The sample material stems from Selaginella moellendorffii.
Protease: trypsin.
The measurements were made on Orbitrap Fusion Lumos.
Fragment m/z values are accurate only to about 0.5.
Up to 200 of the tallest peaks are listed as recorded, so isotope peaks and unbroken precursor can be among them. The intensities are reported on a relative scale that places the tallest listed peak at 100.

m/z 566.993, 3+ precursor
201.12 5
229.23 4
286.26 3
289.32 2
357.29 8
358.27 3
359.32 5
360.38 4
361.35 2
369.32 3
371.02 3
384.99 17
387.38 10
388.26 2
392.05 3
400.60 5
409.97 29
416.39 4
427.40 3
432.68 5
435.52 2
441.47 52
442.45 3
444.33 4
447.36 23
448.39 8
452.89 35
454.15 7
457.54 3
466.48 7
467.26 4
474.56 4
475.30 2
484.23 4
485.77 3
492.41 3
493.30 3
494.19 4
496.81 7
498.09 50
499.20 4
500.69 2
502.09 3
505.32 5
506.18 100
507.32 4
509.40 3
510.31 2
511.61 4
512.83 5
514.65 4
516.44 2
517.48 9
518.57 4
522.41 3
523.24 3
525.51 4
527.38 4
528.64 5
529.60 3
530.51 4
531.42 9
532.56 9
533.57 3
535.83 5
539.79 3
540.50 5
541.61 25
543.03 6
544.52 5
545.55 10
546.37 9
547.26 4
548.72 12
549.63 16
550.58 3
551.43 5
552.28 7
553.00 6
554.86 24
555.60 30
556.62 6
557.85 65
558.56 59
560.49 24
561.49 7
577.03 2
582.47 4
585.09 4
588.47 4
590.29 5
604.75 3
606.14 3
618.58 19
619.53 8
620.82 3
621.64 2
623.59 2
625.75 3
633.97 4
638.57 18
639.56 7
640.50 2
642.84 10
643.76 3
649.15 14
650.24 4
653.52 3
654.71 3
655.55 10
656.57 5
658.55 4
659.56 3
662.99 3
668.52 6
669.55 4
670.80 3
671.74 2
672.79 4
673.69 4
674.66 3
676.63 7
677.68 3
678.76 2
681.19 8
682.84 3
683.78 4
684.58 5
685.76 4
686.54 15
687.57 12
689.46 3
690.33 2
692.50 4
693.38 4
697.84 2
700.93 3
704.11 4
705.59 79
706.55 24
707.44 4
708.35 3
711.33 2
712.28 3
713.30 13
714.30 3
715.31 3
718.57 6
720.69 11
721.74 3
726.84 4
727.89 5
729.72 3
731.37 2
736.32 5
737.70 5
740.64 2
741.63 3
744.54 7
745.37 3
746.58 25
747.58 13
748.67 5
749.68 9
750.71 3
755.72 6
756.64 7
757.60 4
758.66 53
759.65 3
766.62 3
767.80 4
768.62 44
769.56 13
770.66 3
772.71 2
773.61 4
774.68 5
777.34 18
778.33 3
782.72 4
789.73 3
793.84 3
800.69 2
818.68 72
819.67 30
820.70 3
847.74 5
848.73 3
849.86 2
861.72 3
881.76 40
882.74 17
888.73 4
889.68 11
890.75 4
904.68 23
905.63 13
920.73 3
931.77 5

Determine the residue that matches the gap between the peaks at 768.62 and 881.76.
Gap: 113.14 | Match: leucine or isoleucine (L/I) | Residue mass: 113.08

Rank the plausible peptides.
1) DLKPSNLLISSDGVLK | 99%

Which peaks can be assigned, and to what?
705.59 [y7], 818.68 [y8], 441.47 [b8^2], 498.09 [b9^2], 768.62 [b7], 881.76 [b8], 819.67 [y8 M+1], 409.97 [y8^2], 541.61 [b10^2 or b5], 706.55 [y7 M+1], 618.58 [y6], 777.34 [b15^2], 384.99 [b7^2], 882.74 [b8 M+1], 769.56 [b7 M+1], 720.69 [b14^2], 642.84 [b12^2], 655.55 [b6], 532.56 [b10-H2O^2], 531.42 [y5], 619.53 [y6 M+1], 656.57 [b6 M+1], 931.77 [y9]

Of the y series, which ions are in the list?
y5, y6, y7, y8 and y9.

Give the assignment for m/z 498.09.
At m/z 498.09 the ion is b9^2, which denotes the first 9 residues (DLKPSNLLI), charge 2+.

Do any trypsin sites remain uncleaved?
None.